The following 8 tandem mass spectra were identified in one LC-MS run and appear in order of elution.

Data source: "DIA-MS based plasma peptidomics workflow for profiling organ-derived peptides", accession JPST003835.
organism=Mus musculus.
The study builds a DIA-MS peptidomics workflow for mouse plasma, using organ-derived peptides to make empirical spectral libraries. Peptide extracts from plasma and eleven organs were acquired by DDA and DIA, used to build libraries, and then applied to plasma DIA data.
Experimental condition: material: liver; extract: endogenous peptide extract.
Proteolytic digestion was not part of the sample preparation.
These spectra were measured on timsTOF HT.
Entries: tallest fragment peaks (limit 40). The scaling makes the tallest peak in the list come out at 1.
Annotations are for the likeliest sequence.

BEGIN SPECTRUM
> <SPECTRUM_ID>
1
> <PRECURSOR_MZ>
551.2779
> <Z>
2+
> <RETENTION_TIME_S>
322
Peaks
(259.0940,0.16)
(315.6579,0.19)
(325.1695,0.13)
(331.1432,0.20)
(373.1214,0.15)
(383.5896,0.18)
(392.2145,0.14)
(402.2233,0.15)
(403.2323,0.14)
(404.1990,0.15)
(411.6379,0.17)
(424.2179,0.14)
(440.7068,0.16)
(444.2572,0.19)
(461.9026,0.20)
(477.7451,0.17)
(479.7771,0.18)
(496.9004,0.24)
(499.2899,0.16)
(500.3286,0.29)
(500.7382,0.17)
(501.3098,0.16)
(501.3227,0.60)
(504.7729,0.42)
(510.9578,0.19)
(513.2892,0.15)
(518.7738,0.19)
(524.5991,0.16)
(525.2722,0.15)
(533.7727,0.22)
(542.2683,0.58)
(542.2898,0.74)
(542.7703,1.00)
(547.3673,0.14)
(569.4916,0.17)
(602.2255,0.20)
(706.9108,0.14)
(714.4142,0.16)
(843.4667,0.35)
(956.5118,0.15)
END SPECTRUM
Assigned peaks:
- 500.3286: y4+
- 714.4142: y6+ +DV
- 843.4667: y7+ +E
- 259.0940: b2+ +EE
- 602.2255: b5+ +EDV
- 477.7451: y8-H2O++
- 542.2683: parent-H2O++
- 542.7703: parent-NH3++
Candidate sequences:
1. EEEDVPKQK [85%]
PTMs: none; Theoretical neutral mass: 1100.5350 Da; Cleavages seen: 3 of 8; Species: Mus musculus; Stretches of unproven order: D4-V5, P6-K9

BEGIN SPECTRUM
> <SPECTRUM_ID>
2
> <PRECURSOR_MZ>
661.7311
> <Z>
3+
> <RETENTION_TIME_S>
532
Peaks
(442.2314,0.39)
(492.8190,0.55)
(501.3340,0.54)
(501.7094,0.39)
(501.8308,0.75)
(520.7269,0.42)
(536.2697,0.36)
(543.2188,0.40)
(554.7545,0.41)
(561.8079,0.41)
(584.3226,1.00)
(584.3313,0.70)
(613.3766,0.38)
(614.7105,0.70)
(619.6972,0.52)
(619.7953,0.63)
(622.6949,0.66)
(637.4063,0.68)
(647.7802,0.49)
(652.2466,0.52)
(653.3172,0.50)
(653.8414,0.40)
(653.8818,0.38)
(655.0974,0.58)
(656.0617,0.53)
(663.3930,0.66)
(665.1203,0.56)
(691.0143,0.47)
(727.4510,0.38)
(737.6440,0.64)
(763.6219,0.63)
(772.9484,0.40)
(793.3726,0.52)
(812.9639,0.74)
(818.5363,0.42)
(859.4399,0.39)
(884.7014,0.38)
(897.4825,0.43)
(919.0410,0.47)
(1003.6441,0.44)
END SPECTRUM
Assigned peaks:
- 501.3340: y10++
- 584.3313: b12++
- 812.9639: b17++
- 919.0410: b19++ +VL
- 492.8190: y10-NH3++
- 656.0617: parent-NH3+++
Candidate sequences:
1. AVLRGDAEAVKGKGSGKVLK [90%]
PTMs: none; Theoretical neutral mass: 1982.1637 Da; Cleavages seen: 4 of 19; Species: Mus musculus; Stretches of unproven order: A1-V10, K11-G12, K13-K17, V18-L19

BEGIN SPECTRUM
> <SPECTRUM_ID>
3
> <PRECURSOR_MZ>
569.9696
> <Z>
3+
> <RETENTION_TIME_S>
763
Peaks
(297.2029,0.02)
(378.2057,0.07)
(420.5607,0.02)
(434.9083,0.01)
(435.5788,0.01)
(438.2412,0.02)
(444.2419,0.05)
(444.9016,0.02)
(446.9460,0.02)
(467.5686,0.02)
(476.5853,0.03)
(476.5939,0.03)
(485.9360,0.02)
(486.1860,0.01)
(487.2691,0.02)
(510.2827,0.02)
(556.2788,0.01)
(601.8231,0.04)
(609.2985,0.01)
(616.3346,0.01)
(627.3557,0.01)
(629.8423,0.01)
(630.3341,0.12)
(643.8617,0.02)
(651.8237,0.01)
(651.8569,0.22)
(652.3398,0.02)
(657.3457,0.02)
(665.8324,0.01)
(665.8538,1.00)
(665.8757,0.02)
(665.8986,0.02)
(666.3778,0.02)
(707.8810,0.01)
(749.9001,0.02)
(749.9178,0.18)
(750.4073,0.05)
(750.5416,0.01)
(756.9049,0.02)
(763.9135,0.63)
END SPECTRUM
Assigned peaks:
- 378.2057: y3+ +PVY
- 601.8231: b11++
- 630.3341: b12++ +G
- 665.8538: b13++ +A
- 763.9135: b15++ +PV
- 657.3457: b13-NH3++
Candidate sequences:
1. RKGNYAERVGAGAPVY [90%]
PTMs: none; Theoretical neutral mass: 1706.8853 Da; Cleavages seen: 4 of 15; Stretches of unproven order: R1-A11, P14-V15

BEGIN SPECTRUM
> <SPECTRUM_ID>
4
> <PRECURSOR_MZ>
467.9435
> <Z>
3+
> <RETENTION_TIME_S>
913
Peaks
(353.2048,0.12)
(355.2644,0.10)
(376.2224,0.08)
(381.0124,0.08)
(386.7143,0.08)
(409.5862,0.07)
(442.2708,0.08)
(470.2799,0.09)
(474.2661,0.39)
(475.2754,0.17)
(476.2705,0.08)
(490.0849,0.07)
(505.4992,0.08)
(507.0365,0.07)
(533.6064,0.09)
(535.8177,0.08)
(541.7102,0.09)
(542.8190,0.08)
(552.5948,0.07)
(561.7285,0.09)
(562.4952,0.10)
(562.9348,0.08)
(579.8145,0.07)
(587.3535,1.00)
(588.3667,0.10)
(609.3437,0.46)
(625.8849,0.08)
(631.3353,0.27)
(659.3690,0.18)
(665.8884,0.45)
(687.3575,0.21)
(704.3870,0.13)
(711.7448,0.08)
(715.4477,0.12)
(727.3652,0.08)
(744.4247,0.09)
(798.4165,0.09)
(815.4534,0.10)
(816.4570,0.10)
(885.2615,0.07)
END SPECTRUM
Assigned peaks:
- 474.2661: y4+
- 587.3535: y5+ +I
- 715.4477: y6+ +K
- 609.3437: y11++
- 665.8884: y12++ +L
- 687.3575: b7+
- 815.4534: b8+ +K
- 798.4165: b8-NH3+
- 659.3690: a7+
- 816.4570: b8+ M+1
Candidate sequences:
1. ALARSGMKIGRIE [90%]
PTMs: none; Theoretical neutral mass: 1400.7922 Da; Cleavages seen: 5 of 12; Species: Mus musculus; Stretches of unproven order: A3-M7, G10-E13

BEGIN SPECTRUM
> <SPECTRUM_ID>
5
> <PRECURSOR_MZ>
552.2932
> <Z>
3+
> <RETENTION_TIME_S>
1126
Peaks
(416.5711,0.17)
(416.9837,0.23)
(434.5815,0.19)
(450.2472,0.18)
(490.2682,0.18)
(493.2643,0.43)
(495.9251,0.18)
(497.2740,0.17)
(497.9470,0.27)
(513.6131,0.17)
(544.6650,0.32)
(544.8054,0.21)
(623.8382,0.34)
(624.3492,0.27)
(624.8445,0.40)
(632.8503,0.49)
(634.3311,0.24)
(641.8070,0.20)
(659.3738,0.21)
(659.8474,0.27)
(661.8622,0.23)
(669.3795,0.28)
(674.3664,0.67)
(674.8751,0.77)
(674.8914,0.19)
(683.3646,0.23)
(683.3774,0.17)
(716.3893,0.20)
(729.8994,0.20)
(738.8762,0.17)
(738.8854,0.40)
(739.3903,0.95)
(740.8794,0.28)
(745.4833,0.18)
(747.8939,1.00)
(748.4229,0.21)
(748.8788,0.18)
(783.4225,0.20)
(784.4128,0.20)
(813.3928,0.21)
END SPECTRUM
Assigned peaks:
- 632.8503: b12++
- 683.3774: b13++ +T
- 747.8939: b14++ +E
- 783.4225: b15++ +A
- 544.8054: b10-H2O++
- 623.8382: b12-H2O++
- 674.3664: b13-H2O++
- 738.8854: b14-H2O++
- 739.3903: b14-NH3++
Candidate sequences:
1. VHKAVLTIDETGTEAA [90%]
PTMs: none; Theoretical neutral mass: 1653.8574 Da; Cleavages seen: 4 of 15; Stretches of unproven order: V1-G12

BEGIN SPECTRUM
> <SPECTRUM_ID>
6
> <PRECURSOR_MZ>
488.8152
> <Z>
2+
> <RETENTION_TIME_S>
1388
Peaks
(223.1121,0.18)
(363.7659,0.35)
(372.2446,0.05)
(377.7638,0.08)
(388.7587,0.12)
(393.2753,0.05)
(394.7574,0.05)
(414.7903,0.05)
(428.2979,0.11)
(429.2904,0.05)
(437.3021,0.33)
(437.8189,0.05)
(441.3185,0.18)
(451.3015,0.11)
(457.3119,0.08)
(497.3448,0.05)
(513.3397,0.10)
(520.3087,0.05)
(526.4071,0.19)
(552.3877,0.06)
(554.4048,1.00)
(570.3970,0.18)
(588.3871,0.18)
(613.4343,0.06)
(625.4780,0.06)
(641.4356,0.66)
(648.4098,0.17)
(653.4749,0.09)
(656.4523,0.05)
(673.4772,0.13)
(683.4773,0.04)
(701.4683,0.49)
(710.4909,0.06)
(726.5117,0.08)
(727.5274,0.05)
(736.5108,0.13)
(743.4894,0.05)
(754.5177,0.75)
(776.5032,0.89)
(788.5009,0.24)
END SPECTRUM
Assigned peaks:
- 223.1121: y2+ +FG
- 520.3087: y5+ +IAI
- 648.4098: y6+ +K
- 776.5032: y7+ +K
- 388.7587: y7++
- 457.3119: b4+
- 570.3970: b5+ +I
- 641.4356: b6+ +A
- 754.5177: b7+ +I
- 377.7638: b7++
- 451.3015: b8++ +F
- 552.3877: b5-H2O+
- 736.5108: b7-H2O+
- 441.3185: int. KKIA
Candidate sequences:
1. TVKKIAIFG [99%]
PTMs: none; Theoretical neutral mass: 975.6117 Da; Cleavages seen: 7 of 8; Species: Mus musculus; Stretches of unproven order: T1-V2

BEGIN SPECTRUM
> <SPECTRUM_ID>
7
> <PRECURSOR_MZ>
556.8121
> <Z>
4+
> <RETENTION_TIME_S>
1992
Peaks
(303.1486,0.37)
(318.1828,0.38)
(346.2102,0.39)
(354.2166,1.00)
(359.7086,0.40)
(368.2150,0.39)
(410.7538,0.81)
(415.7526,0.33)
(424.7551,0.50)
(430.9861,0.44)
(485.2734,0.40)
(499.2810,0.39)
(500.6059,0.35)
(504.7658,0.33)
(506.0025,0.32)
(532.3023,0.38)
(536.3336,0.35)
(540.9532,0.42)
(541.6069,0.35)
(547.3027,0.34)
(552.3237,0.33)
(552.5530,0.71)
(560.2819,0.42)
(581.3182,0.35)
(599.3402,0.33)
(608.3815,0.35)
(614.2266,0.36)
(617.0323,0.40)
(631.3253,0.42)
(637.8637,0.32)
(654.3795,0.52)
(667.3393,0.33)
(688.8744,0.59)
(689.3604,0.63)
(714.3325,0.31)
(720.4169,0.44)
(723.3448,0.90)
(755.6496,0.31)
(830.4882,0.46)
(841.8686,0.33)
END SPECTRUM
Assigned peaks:
- 303.1486: y2+ +FH
- 560.2819: y5+ +GTV
- 723.3448: y6+ +Y
- 532.3023: y9++ +LKV
- 688.8744: y12++ +PES
- 368.2150: b6++
- 424.7551: b7++ +L
- 581.3182: b10++ +PES
- 637.8637: b11++ +L
- 631.3253: y11-H2O++
- 830.4882: b7-H2O+
- 415.7526: b7-H2O++
- 552.5530: parent-NH3++++
Candidate sequences:
1. SSLRKYLPESLKVYGTVFH [90%]
PTMs: none; Theoretical neutral mass: 2223.2052 Da; Cleavages seen: 7 of 18; Species: Mus musculus; Stretches of unproven order: S1-Y6, P8-S10, K12-V13, G15-V17, F18-H19

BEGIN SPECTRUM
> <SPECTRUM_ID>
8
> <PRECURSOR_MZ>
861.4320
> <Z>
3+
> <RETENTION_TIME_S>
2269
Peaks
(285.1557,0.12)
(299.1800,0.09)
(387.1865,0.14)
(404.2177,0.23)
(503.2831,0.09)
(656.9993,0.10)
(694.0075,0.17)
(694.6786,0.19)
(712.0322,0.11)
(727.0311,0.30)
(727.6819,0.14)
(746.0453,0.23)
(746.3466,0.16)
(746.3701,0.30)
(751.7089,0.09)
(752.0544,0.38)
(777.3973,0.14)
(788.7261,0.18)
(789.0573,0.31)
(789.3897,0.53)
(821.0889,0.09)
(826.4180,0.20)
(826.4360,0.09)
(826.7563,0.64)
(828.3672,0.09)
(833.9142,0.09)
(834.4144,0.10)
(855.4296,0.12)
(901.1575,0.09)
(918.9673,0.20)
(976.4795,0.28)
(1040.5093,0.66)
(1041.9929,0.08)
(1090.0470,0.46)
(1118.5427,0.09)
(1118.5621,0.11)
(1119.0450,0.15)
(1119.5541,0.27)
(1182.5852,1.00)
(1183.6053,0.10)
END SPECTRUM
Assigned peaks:
- 404.2177: y4+
- 503.2831: y5+ +V
- 746.3701: y7+ +DQ
- 833.9142: b15++
- 918.9673: b17++ +GL
- 976.4795: b18++ +D
- 1040.5093: b19++ +Q
- 1090.0470: b20++ +V
- 1118.5621: b21++ +G
- 1182.5852: b22++ +Q
- 387.1865: y4-NH3+
- 855.4296: parent-H2O+++
- 285.1557: int. QVG
- 834.4144: b15++ M+1
Candidate sequences:
1. GVYRGLSPLDNHELDGLDQVGQIS [90%]
PTMs: none; Theoretical neutral mass: 2581.2772 Da; Cleavages seen: 7 of 23; Species: Mus musculus; Stretches of unproven order: G1-D15, G16-L17, I23-S24